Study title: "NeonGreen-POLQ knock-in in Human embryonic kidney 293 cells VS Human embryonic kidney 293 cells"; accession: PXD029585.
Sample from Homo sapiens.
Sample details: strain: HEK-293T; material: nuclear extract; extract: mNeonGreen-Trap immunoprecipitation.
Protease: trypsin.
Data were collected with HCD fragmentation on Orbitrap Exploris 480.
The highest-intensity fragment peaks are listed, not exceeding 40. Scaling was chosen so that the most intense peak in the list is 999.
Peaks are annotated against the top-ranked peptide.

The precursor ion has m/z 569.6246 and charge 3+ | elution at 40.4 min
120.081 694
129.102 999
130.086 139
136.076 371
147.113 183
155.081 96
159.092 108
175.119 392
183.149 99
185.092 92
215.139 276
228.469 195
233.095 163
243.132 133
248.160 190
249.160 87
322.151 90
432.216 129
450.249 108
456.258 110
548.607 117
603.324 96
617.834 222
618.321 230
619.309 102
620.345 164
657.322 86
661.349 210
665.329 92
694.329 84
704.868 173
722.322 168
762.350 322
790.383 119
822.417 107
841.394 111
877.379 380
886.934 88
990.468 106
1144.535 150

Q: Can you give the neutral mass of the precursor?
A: The calculation (m/z − 1.00728) × 3 returns 1705.852 Da.

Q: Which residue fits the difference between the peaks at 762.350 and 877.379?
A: Measured gap 115.029 versus residue mass 115.027: a match to aspartate (D).

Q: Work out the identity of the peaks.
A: {"175.119": "y1 +R", "432.216": "y3 +QE", "762.350": "y6 +GSW", "877.379": "y7 +D", "990.468": "y8 +L", "1144.535": "y10 +GP", "450.249": "b4", "620.345": "b6 +LG", "603.324": "b6-NH3", "322.151": "internal PSH", "159.092": "imm W"}

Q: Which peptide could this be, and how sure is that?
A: {"KPSHLGPLDGSWQER": 0.99}

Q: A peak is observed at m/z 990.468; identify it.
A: The peak at m/z 990.468 is assigned to y8, which represents the last 8 residues (LDGSWQER), charge 1+.

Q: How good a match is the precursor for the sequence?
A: Error -1.0 ppm vs. calculated m/z 569.6251.

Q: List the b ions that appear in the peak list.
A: b4 and b6.